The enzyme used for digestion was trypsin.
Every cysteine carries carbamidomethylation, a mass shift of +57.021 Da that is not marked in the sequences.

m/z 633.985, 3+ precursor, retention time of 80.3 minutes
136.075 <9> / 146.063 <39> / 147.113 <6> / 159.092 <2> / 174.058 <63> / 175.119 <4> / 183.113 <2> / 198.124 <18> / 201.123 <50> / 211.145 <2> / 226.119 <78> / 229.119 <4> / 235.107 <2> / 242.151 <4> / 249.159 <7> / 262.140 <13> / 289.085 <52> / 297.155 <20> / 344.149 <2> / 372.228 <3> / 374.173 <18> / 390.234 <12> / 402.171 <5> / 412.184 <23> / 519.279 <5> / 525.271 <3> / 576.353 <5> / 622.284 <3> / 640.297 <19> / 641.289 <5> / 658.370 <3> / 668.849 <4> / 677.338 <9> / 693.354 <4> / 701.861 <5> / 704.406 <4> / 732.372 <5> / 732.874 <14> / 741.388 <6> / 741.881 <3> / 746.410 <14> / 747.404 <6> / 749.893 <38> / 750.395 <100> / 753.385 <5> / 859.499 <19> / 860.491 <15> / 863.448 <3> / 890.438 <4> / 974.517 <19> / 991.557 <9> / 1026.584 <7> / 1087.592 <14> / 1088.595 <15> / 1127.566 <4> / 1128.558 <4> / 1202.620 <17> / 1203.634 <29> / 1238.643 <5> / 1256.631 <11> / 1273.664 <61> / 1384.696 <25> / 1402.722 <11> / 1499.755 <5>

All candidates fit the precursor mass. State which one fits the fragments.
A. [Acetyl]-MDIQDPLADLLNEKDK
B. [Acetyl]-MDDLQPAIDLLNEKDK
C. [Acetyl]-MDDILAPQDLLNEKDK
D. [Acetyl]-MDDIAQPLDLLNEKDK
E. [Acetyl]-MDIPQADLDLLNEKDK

E, i.e. [Acetyl]-MDIPQADLDLLNEKDK. Counting the matched b and y ions gives 11 for A, 10 for B, 9 for C, 10 for D and 14 for E.

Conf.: secure, 99%
Fragment assignments: [(146.063, "a1"), (147.113, "y1"), (174.058, "b1"), (198.124, "internal-PQ-CO"), (201.123, "internal-DI-CO"), (211.145, "internal-IP"), (226.119, "internal-PQ"), (229.119, "internal-DI"), (262.140, "y2"), (289.085, "b2"), (297.155, "internal-PQA"), (372.228, "y3-H2O"), (374.173, "a3"), (390.234, "y3"), (402.171, "b3"), (412.184, "internal-PQAD"), (519.279, "y4"), (525.271, "internal-PQADL"), (640.297, "internal-PQADLD"), (746.410, "y6"), (749.893, "y13++"), (859.499, "y7"), (974.517, "y8"), (1087.592, "y9"), (1088.595, "y9 isotope"), (1202.620, "y10"), (1256.631, "y11-NH3"), (1273.664, "y11"), (1384.696, "y12-NH3")]